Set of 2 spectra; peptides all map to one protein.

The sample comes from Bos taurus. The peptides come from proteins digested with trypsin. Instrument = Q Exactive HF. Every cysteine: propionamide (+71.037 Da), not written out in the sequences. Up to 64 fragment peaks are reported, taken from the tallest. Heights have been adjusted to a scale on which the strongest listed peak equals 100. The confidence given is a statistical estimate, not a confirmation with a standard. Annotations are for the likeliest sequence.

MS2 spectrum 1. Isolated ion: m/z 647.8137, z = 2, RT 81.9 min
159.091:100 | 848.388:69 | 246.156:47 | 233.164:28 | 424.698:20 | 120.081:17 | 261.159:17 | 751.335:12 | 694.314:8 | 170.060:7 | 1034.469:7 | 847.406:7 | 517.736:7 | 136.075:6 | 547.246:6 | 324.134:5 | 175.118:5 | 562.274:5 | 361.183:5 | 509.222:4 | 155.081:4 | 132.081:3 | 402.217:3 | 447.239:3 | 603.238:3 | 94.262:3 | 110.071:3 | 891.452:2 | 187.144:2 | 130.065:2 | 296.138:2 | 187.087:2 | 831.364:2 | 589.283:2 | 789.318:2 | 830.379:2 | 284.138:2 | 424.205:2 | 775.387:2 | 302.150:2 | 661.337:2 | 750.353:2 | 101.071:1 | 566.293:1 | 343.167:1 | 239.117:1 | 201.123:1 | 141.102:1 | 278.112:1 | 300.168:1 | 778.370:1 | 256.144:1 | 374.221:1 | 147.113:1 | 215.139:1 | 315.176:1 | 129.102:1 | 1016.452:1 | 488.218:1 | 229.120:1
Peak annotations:
| m/z | ion |
|---|---|
| 175.118 | y1 +R |
| 246.156 | y2 +A |
| 361.183 | y3 +N[Deamidated] |
| 547.246 | y5 +GE |
| 694.314 | y6 +F |
| 751.335 | y7 +G |
| 848.388 | y8 +P |
| 424.698 | y8^2 |
| 1034.469 | y9 +W |
| 517.736 | y9^2 |
| 261.159 | b2 +FL |
| 447.239 | b3 +W |
| 830.379 | y8-18 |
| 831.364 | y8-17 |
| 1016.452 | y9-18 |
| 509.222 | y9-17^2 |
| 233.164 | a2 |
| 155.081 | int(PG) |
| 256.144 | int(WP-28) |
| 284.138 | int(WP) |
| 300.168 | int(LW) |
| 302.150 | int(PGF) |
| 603.238 | int(PGFGEN[Deamidated]) |
| 120.081 | immonium F |
| 159.091 | immonium W |
Likeliest peptide: FLWPGFGEN[Deamidated]AR (confidence 0.99)

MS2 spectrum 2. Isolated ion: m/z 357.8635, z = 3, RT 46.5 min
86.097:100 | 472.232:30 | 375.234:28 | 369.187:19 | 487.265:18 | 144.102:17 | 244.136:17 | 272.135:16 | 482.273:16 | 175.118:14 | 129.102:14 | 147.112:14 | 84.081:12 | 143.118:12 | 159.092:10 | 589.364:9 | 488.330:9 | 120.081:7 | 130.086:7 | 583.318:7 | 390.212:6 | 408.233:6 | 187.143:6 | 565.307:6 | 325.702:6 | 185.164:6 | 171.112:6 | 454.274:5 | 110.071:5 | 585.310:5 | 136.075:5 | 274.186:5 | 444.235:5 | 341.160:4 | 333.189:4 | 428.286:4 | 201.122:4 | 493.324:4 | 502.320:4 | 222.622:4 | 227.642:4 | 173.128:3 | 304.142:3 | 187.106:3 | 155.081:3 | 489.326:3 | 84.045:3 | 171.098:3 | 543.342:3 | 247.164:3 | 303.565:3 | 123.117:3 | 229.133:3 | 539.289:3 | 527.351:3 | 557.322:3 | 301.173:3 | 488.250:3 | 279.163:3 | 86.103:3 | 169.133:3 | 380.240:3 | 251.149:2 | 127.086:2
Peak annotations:
| m/z | ion |
|---|---|
| 147.112 | y1 +K |
| 333.189 | y2 +W |
| 390.212 | y3 +G |
| 487.265 | y4 +P |
| 244.136 | y4^2 |
| 304.142 | b2 +M[Oxidation]R |
| 472.232 | b4 +PA |
| 585.310 | b5 +L |
| 129.102 | y1-18 |
| 130.086 | y1-17 |
| 583.318 | y5-17 |
| 408.233 | b4-64 |
| 444.235 | a4 |
| 557.322 | a5 |
| 127.086 | int(PG-28) |
| 155.081 | int(PG) |
| 341.160 | int(PGW) |
| 84.081 | immonium K-17 |
| 86.097 | immonium L/I |
| 159.092 | immonium W |
Likeliest peptide: M[Oxidation]RPALPGWK (confidence 0.99)

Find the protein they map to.
Phosphoenolpyruvate carboxykinase [GTP], mitochondrial (PCK2, F1MDS3).

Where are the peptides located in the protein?
MRPALPGWK (314-322), FLWPGFGENAR (543-553).

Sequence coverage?
Out of 640 residues, 20; that is 3%.